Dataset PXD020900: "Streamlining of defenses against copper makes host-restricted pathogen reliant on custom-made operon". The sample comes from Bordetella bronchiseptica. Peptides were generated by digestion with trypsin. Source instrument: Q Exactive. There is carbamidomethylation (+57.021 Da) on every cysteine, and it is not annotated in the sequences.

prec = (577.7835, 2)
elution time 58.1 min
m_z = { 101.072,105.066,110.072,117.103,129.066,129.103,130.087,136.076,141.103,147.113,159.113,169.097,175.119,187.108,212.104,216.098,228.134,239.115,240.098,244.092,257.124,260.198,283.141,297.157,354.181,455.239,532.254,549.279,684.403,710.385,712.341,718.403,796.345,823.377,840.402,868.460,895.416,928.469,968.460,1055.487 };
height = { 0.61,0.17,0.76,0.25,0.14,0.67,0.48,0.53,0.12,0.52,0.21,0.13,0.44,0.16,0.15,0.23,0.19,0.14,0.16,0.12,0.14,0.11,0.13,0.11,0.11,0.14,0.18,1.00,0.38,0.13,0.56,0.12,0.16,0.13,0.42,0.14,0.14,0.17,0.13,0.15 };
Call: VSQQYPNYR
P(correct): 0.99
Theoretical neutral mass: 1153.5516 Da | Matched intensity: 44% | Source protein: GDSL-like protein (L490_2823, A0ABR4RCV1) | Order not fixed by the main ion series: P6-Y8
Peak assignments: 101.072: Imm-Q | 136.076: Imm-Y | 159.113: a2 | 169.097: b2-H2O | 175.119: y1 | 187.108: b2 | 297.157: b3-H2O | 532.254: y4-NH3 | 549.279: y4 | 712.341: y5 | 823.377: y6-NH3 | 840.402: y6 | 968.460: y7 | 1055.487: y8